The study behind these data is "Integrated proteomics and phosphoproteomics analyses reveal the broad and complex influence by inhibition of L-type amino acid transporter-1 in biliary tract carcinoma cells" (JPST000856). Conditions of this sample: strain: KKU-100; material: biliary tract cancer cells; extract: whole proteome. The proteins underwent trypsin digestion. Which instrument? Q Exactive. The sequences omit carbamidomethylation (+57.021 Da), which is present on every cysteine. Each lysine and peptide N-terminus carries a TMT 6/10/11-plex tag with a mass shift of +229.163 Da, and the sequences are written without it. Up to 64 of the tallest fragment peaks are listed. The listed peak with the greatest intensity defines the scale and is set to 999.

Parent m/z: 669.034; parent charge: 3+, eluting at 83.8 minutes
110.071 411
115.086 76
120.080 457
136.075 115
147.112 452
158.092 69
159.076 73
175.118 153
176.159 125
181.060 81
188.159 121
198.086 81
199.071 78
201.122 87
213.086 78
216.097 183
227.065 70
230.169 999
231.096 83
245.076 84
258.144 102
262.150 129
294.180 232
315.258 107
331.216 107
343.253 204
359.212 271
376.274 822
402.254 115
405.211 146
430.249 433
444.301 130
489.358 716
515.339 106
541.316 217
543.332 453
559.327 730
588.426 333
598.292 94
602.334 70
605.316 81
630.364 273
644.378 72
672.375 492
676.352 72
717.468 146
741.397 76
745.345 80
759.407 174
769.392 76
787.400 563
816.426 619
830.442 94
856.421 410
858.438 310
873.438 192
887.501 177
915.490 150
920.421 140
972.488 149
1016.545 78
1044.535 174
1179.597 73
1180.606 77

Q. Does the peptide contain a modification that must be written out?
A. Yes, the peptide bears deamidation on N5.

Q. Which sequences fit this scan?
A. EALEN[+0.9840]ANTNTEVLK [firm, 99%]

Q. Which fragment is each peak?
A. 230.169 (whole tag), 331.216 (a1), 359.212 (b1), 376.274 (y1), 402.254 (a2), 430.249 (b2), 489.358 (y2), 515.339 (a3), 543.332 (b3), 588.426 (y3), 644.378 (a4), 672.375 (b4), 717.468 (y4), 759.407 (a5), 769.392 (b5-H2O), 787.400 (b5), 830.442 (a6), 858.438 (b6), 972.488 (b7)

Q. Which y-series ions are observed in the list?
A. y1, y2, y3 and y4.